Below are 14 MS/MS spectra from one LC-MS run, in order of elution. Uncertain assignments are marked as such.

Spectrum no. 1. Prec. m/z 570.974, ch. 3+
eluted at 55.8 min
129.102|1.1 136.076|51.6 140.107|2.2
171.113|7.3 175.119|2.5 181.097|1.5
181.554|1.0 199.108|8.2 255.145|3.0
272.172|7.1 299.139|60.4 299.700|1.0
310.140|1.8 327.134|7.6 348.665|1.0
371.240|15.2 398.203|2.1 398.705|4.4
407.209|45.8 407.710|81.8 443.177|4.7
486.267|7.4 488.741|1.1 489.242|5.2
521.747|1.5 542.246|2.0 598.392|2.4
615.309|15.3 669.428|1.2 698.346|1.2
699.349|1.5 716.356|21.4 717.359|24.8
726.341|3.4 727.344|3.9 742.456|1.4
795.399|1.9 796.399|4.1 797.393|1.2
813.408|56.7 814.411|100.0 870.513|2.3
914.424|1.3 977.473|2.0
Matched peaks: 598.392 = y5; 299.700 = y5^2+; 669.428 = y6 +A; 348.665 = b5^2+; 914.424 = b7 +AF; 521.747 = b8^2+ +Q; 129.102 = y1-18
Possible identities: {"WREHSAFQAPAVK[Propionyl]K": 0.25, "WREHSAFQAPAVKK[Propionyl]": 0.10}
Positional isomers that this scan does not fully resolve.

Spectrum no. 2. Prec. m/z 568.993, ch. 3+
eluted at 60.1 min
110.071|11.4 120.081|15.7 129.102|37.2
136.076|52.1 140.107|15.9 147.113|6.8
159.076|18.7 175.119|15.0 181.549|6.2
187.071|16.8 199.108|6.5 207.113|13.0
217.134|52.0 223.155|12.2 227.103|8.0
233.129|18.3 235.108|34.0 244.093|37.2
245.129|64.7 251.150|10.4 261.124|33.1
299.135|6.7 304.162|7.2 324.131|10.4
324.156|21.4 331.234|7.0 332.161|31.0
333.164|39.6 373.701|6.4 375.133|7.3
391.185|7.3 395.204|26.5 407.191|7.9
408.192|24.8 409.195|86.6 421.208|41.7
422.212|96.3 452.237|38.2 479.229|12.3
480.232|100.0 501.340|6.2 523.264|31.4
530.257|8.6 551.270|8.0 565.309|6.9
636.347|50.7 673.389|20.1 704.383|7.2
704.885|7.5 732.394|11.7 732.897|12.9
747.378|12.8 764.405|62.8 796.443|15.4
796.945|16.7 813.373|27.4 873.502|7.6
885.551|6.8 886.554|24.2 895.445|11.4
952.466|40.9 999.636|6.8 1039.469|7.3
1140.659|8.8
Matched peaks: 147.113 = y1 +K; 331.234 = y2 +K[Propionyl]; 501.340 = y4 +VA; 673.389 = y6 +GD; 873.502 = y8 +SI; 1140.659 = y11 +PGL; 732.394 = y14^2+ +GEH; 796.443 = y15^2+ +K; 565.309 = b5; 129.102 = y1-18; 110.071 = immonium H; 732.897 = y14^2+ isotope; 796.945 = y15^2+ isotope
Possible identities: {"IKGEHPGLSIGDVAK[Propionyl]K": 0.40}

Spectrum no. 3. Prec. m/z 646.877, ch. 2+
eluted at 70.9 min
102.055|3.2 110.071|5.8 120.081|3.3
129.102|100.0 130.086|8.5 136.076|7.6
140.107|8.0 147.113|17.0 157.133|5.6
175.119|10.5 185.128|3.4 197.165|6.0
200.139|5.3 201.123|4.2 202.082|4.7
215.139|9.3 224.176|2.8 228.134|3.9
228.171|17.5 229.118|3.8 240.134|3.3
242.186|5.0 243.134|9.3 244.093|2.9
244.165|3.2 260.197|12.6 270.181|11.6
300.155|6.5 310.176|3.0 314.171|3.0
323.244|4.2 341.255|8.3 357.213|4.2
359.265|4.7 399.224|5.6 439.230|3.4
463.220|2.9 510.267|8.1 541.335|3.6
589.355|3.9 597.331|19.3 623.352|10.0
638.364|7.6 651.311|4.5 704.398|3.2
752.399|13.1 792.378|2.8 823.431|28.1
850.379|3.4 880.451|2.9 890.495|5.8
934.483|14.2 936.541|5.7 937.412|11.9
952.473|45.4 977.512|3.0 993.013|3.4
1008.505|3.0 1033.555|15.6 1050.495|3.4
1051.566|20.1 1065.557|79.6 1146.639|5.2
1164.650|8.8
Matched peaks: 147.113 = y1 +K; 260.197 = y2 +L; 359.265 = y3 +V; 589.355 = y5 +TE; 936.541 = y7 +K[Propionyl]Y; 1051.566 = y8 +D; 1164.650 = y9 +I; 242.186 = b2 +KI; 357.213 = b3 +D; 541.335 = b4 +K[Propionyl]; 704.398 = b5 +Y; 934.483 = b7 +TE; 1033.555 = b8 +V; 1146.639 = b9 +L; 129.102 = y1-18; 130.086 = y1-17; 341.255 = y3-18; 224.176 = b2-18; 638.364 = parent-17^2+; 463.220 = internal DK[Propionyl]Y; 102.055 = immonium E; 136.076 = immonium Y
Possible identities: {"KIDK[Propionyl]YTEVLK": 0.90}

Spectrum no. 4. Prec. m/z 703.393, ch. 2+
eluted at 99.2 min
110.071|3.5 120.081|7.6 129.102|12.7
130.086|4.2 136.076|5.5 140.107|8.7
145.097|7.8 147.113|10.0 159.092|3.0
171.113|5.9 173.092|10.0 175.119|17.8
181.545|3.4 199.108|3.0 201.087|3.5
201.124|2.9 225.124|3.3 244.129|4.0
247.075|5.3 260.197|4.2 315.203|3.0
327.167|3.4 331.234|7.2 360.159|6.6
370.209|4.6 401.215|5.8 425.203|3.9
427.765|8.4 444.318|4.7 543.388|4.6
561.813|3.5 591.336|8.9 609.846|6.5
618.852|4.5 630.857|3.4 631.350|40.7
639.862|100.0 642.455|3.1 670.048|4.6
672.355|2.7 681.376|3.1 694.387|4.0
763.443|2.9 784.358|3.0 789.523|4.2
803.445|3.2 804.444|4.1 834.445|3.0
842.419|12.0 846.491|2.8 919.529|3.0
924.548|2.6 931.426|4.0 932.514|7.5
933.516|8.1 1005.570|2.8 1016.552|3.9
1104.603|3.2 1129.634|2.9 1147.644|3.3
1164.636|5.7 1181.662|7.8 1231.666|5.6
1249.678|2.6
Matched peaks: 147.113 = y1 +K; 331.234 = y2 +K[Propionyl]; 444.318 = y3 +L; 543.388 = y4 +V; 642.455 = y5 +V; 789.523 = y6 +F; 173.092 = b2 +TA; 244.129 = b3 +A; 129.102 = y1-18; 130.086 = y1-17; 145.097 = a2; 120.081 = immonium F
Possible identities: {"TAAENEFVVLK[Propionyl]K with an M+1 precursor": 0.75}

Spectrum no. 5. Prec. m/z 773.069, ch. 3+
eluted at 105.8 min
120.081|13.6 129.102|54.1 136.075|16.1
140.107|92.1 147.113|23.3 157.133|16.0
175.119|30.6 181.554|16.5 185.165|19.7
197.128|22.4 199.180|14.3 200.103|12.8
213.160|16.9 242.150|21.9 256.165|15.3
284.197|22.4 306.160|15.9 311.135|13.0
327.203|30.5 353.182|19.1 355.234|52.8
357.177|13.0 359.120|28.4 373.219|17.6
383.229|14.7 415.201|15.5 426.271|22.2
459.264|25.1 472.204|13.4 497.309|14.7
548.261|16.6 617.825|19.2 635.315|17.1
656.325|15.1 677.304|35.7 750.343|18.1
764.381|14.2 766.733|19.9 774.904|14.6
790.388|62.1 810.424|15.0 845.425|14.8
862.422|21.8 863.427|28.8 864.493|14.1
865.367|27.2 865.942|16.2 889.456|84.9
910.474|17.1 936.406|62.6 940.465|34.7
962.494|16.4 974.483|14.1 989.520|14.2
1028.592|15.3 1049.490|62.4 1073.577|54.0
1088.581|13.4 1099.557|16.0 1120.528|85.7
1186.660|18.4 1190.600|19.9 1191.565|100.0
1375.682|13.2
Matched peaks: 175.119 = y1 +R; 864.493 = y6; 774.904 = y13^2+; 810.424 = y14^2+ +A; 242.150 = b2 +QL; 865.942 = y15-17^2+; 353.182 = b3-17; 766.733 = parent-18^3+; 120.081 = immonium F
Possible identities: {"QLQQAQAAGAEQEVEK[Propionyl]FTKR with an M+1 precursor": 0.20, "QLQQAQAAGAEQEVEKFTK[Propionyl]R with an M+1 precursor": 0.20}
Positional isomers that this scan does not fully resolve.

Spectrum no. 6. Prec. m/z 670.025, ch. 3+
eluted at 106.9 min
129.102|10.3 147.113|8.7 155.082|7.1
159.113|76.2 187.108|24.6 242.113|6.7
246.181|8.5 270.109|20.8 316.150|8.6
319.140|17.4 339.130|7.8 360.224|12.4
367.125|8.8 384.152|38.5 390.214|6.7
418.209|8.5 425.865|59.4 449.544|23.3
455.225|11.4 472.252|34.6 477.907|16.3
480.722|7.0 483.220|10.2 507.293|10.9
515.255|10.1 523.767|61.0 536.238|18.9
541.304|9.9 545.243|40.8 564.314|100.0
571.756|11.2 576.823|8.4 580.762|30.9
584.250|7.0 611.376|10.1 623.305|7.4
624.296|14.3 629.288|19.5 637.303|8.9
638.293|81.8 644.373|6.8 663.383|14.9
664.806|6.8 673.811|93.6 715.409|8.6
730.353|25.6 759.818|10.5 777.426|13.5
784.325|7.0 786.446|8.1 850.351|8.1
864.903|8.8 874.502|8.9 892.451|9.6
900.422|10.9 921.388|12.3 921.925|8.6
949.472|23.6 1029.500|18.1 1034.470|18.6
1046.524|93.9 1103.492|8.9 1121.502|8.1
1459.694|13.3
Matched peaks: 147.113 = y1 +K; 472.252 = y4 +PNN; 611.376 = b5; 129.102 = y1-18; 455.225 = y4-17
Possible identities: {"EK[Propionyl]LIAPVAEEEATVPNNK": 0.40}

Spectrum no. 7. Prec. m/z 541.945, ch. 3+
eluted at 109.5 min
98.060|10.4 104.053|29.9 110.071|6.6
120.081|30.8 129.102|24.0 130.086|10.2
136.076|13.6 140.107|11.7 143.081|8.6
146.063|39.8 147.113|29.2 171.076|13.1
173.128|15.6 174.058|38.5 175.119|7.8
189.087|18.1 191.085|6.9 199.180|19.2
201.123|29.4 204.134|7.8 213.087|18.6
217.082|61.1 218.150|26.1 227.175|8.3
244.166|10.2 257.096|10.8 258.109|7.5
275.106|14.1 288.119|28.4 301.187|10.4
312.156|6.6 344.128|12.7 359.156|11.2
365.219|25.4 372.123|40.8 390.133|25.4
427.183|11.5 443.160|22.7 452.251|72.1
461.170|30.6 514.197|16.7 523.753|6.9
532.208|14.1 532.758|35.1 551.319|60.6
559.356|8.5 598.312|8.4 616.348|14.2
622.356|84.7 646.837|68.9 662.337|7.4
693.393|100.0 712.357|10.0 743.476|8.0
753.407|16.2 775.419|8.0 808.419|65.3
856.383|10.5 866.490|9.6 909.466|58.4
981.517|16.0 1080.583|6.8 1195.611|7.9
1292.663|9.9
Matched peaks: 147.113 = y1 +K; 244.166 = y2 +P; 301.187 = y3 +G; 616.348 = y5 +MK[Propionyl]; 753.407 = y6 +H; 866.490 = y7 +L; 981.517 = y8 +D; 1080.583 = y9 +V; 1195.611 = y10 +D; 598.312 = y10^2+; 1292.663 = y11 +P; 646.837 = y11^2+; 712.357 = y12^2+ +M; 201.123 = b2 +IS; 129.102 = y1-18; 130.086 = y1-17; 173.128 = a2; 312.156 = internal PDV; 344.128 = internal MPD; 427.183 = internal PDVD; 104.053 = immonium M; 110.071 = immonium H
Possible identities: {"ISMPDVDLHMK[Propionyl]GPK": 0.90}

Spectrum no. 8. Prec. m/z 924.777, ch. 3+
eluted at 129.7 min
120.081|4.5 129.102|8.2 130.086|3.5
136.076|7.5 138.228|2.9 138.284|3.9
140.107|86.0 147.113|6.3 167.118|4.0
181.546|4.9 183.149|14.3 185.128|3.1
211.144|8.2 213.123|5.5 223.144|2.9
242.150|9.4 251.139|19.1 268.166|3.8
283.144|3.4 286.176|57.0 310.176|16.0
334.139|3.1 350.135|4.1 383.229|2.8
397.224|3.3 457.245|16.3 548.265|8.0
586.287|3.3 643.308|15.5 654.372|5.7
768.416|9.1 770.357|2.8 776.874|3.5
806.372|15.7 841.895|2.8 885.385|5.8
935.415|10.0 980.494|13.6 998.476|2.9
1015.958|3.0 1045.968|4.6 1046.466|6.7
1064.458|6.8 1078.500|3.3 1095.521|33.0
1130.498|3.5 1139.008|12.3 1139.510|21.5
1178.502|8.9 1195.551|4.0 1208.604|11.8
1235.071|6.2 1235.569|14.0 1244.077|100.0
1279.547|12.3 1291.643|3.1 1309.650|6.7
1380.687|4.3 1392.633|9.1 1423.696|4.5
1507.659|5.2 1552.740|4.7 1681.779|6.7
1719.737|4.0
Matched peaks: 147.113 = y1 +K; 310.176 = y2 +Y; 457.245 = y3 +F; 586.287 = y4 +E; 643.308 = y5 +G; 806.372 = y6 +Y; 935.415 = y7 +E; 1064.458 = y8 +E; 1178.502 = y9 +N; 1279.547 = y10 +T; 1392.633 = y11 +I; 1507.659 = y12 +D; 1719.737 = y14 +PD; 1045.968 = y17^2+ +TRN; 1139.008 = y18^2+ +W; 1195.551 = y19^2+ +I; 1244.077 = y20^2+ +P; 286.176 = b2 +TK[Propionyl]; 383.229 = b3 +P; 1380.687 = b11; 129.102 = y1-18; 130.086 = y1-17; 1130.498 = y18-17^2+; 1235.071 = y20-18^2+; 1235.569 = y20-17^2+; 268.166 = b2-18; 183.149 = internal PI-28; 211.144 = internal PI; 334.139 = internal GEF; 350.135 = internal EYG; 397.224 = internal PIW; 654.372 = internal PIWTR; 768.416 = internal PIWTRN; 120.081 = immonium F; 136.076 = immonium Y; 1046.466 = y17^2+ isotope; 1139.510 = y18^2+ isotope
Possible identities: {"TK[Propionyl]PIWTRNPDDITNEEYGEFYK": 0.90}

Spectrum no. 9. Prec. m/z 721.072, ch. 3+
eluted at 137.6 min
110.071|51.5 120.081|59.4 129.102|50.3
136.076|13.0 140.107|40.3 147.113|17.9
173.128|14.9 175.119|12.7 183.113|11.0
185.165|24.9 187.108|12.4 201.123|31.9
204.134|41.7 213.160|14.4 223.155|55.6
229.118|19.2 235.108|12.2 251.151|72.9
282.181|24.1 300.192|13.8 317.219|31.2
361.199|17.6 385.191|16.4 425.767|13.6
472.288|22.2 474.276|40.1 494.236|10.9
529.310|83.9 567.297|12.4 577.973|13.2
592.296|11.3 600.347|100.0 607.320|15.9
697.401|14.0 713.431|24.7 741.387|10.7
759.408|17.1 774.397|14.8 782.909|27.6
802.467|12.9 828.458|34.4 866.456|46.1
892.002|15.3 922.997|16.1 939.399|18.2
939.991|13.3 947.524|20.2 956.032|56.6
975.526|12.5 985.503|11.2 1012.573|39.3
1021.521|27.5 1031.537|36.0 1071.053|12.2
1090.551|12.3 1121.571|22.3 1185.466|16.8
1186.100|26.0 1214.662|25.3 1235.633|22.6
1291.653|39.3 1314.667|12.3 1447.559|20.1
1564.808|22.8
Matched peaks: 147.113 = y1 +K; 204.134 = y2 +G; 317.219 = y3 +L; 892.002 = y15^2+; 956.032 = y16^2+ +Q; 1012.573 = y17^2+ +L; 251.151 = b2 +HL; 866.456 = b14^2+; 922.997 = b15^2+ +L; 129.102 = y1-18; 187.108 = y2-17; 300.192 = y3-17; 947.524 = y16-17^2+; 361.199 = b3-18; 474.276 = b4-18; 223.155 = a2; 110.071 = immonium H
Possible identities: {"HLQLAIRNDEELNK[Carbamidomethyl]LLGK": 0.25, "HLQLAIRND[Carbamidomethyl]EELNKLLGK": 0.05}
Positional isomers that this scan does not fully resolve.

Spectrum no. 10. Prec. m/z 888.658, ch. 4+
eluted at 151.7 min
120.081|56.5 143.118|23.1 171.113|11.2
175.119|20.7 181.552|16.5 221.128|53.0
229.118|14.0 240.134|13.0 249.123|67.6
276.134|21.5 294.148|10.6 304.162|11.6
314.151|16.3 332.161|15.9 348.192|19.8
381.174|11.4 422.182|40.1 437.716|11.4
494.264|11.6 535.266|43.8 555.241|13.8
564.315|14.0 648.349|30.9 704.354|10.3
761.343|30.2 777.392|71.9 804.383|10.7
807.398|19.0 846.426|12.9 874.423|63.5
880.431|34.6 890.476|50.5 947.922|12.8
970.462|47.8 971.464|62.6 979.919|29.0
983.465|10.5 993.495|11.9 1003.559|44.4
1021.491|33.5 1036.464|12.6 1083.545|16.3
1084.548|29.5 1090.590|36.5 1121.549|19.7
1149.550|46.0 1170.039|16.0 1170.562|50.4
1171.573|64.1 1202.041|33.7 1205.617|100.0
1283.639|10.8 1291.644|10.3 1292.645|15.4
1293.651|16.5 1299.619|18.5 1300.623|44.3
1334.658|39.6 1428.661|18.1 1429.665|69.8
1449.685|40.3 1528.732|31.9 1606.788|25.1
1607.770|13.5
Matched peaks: 294.148 = y2 +M[Oxidation]K; 494.264 = y4 +SI; 979.919 = y17^2+; 1036.464 = y18^2+ +L; 1202.041 = y21^2+ +PSF; 761.343 = b6; 381.174 = b6^2+; 874.423 = b7 +L; 437.716 = b7^2+; 1021.491 = b8 +F; 1149.550 = b9 +Q; 947.922 = y17-64^2+; 1170.039 = y21-64^2+; 846.426 = a7; 993.495 = a8; 120.081 = immonium F
Possible identities: {"FRC[Carbamidomethyl]PEALFQPSFLGMESC[Carbamidomethyl]GIHETTFN[Deamidated]SIM[Oxidation]K": 0.75}

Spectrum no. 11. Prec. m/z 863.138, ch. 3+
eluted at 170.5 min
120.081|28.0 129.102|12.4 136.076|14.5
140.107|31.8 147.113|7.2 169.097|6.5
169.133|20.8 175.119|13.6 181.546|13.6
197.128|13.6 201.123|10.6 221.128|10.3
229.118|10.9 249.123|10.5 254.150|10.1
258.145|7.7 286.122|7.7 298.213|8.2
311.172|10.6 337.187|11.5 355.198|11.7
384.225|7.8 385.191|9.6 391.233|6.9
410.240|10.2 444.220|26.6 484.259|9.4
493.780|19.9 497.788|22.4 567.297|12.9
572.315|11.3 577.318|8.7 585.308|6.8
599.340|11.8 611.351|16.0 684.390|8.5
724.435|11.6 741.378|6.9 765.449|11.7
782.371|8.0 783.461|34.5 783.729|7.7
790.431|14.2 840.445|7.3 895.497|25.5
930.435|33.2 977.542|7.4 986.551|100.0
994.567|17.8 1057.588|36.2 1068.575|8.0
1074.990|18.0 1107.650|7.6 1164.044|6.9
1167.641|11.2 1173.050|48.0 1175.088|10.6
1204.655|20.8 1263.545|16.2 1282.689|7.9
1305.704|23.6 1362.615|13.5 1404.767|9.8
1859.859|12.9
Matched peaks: 147.113 = y1 +K; 577.318 = y5; 790.431 = y7 +NV; 986.551 = y9 +PV; 493.780 = y9^2+; 1057.588 = y10 +A; 1204.655 = y11 +F; 1305.704 = y12 +T; 1404.767 = y13 +V; 229.118 = b2 +VE; 599.340 = b6; 783.461 = b7 +K[Propionyl]; 129.102 = y1-18; 765.449 = b7-18; 201.123 = a2; 258.145 = internal TGV; 311.172 = internal PVN; 410.240 = internal PVNV; 120.081 = immonium F
Possible identities: {"VETGVLK[Propionyl]PGM[Oxidation]VVTFAPVNVTTEVK": 0.40}

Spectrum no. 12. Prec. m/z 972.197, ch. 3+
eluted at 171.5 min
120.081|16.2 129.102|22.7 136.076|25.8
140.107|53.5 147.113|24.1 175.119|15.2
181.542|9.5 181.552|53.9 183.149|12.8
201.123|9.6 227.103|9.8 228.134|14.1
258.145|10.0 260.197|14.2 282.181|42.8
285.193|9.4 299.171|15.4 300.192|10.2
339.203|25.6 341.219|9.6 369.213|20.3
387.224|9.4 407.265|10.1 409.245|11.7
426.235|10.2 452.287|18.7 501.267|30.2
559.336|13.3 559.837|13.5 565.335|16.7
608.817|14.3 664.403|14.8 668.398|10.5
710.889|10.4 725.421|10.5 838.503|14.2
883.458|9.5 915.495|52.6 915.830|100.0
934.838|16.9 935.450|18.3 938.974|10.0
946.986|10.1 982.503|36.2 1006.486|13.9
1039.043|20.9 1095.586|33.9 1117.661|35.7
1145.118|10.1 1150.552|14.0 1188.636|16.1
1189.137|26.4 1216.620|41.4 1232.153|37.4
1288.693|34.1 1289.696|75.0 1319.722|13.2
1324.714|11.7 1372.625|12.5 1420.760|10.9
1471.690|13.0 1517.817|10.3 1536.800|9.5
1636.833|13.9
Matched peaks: 147.113 = y1 +K; 260.197 = y2 +L; 407.265 = y3 +F; 565.335 = y5 +SA; 664.403 = y6 +V; 1117.661 = y10; 559.336 = y10^2+; 1319.722 = y12 +SD; 1420.760 = y13 +T; 710.889 = y13^2+; 1636.833 = y15 +TD; 946.986 = y17^2+ +QQ; 982.503 = y18^2+ +A; 1039.043 = y19^2+ +I; 1095.586 = y20^2+ +L; 1145.118 = y21^2+ +V; 1188.636 = y22^2+ +S; 1232.153 = y23^2+ +S; 915.495 = y25^3+ +PK[Propionyl]; 452.287 = b4; 725.421 = b7 +SSV; 838.503 = b8 +L; 129.102 = y1-18; 258.145 = internal VSA; 282.181 = internal SVL-18; 300.192 = internal SVL; 339.203 = internal GPK[Propionyl]; 369.213 = internal PK[Propionyl]S; 387.224 = internal SSVL; 426.235 = internal GPK[Propionyl]S; 668.398 = internal PK[Propionyl]SSVL; 120.081 = immonium F; 559.837 = y10^2+ isotope; 915.830 = y25^3+ isotope; 1189.137 = y22^2+ isotope
Possible identities: {"LGPK[Propionyl]SSVLIAQQTDTSDPEKVVSAFLK": 0.90}

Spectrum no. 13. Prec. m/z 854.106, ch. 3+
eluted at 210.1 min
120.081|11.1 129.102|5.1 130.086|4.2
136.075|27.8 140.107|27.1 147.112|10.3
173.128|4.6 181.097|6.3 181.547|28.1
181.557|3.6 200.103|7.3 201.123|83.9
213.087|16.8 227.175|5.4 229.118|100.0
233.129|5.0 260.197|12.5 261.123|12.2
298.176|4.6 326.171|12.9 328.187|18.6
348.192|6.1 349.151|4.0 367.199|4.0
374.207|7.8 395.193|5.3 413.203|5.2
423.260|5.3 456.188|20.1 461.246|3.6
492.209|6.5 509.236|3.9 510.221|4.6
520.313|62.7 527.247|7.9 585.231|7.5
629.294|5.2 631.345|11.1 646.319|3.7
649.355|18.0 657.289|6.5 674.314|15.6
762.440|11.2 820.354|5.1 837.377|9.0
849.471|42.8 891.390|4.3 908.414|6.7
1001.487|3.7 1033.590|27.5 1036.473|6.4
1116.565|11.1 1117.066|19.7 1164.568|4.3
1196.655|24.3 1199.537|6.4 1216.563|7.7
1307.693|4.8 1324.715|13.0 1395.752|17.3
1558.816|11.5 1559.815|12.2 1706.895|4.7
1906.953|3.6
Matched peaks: 147.112 = y1 +K; 260.197 = y2 +L; 423.260 = y3 +Y; 520.313 = y4 +P; 649.355 = y5 +E; 762.440 = y6 +I; 849.471 = y7 +S; 1033.590 = y8 +K[Propionyl]; 1196.655 = y9 +Y; 1324.715 = y10 +Q; 1395.752 = y11 +A; 1558.816 = y12 +Y; 1906.953 = y15 +SNF; 1116.565 = y18^2+ +PDL; 229.118 = b2 +DL; 328.187 = b3 +V; 1001.487 = b9; 129.102 = y1-18; 130.086 = y1-17; 631.345 = y5-18; 1307.693 = y10-17; 201.123 = a2; 200.103 = internal AQ; 213.087 = internal PD; 233.129 = internal PY-28; 261.123 = internal PY; 326.171 = internal PDL; 348.192 = internal YK[Propionyl]; 349.151 = internal SNF; 374.207 = internal PYL; 413.203 = internal PDLS; 527.247 = internal PDLSN; 674.314 = internal PDLSNF; 120.081 = immonium F; 136.075 = immonium Y; 1117.066 = y18^2+ isotope; 1559.815 = y12 isotope
Possible identities: {"DLVPDLSNFYAQYK[Propionyl]SIEPYLK with an M+1 precursor": 0.90}

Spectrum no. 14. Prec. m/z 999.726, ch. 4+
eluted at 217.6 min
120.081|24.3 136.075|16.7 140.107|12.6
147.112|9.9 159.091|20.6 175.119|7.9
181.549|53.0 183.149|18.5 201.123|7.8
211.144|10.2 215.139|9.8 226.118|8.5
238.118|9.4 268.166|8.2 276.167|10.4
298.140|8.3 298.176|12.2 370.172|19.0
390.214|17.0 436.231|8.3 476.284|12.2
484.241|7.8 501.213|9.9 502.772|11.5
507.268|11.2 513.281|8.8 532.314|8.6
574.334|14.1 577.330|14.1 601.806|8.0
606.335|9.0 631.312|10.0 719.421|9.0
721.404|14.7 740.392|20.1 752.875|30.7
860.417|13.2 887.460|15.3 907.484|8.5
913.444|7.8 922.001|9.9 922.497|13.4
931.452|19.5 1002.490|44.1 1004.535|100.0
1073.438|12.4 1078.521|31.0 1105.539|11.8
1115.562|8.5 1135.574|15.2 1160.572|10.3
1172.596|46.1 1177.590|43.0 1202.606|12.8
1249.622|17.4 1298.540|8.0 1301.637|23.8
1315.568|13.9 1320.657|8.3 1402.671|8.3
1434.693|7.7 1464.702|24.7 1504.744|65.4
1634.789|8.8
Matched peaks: 147.112 = y1 +K; 390.214 = y3 +GW; 574.334 = y4 +K[Propionyl]; 721.404 = y5 +F; 907.484 = y6 +W; 1004.535 = y7 +P; 502.772 = y7^2+; 1135.574 = y8 +M; 1249.622 = y9 +N; 1320.657 = y10 +A; 1504.744 = y12 +PS; 752.875 = y12^2+; 860.417 = b8; 931.452 = b9 +A; 1078.521 = b10 +F; 1177.590 = b11 +V; 913.444 = b9-18; 1160.572 = b11-17; 183.149 = internal PI-28; 201.123 = internal TV; 211.144 = internal PI; 298.176 = internal PIS; 370.172 = internal PSAN; 484.241 = internal PDTVA; 501.213 = internal PSANM; 631.312 = internal PDTVAF; 120.081 = immonium F; 136.075 = immonium Y; 159.091 = immonium W
Possible identities: {"IGYNPDTVAFVPISGWN[Deamidated]GDNMLEPSANMPWFK[Propionyl]GWK": 0.30, "IGYNPDTVAFVPISGWNGDN[Deamidated]MLEPSANMPWFK[Propionyl]GWK": 0.05}

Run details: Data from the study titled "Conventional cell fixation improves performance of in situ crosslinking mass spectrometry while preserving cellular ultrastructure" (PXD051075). Organisms in this study: Escherichia coli and Homo sapiens. The study tests whether pre-fixing cells with 4% formaldehyde, optionally followed by Triton X-100 permeabilization, preserves cell structure and improves in situ protein labeling and crosslinking for crosslinking mass spectrometry. These runs are monovalent NHS-ester labeling experiments in A549 lung carcinoma cells, comparing live cells with formaldehyde-fixed and fixed plus permeabilized cells, to measure the percent of the proteome labeled. Enzymatic digestion was performed using trypsin. The spectra come from Orbitrap Eclipse, and fragmentation was by HCD.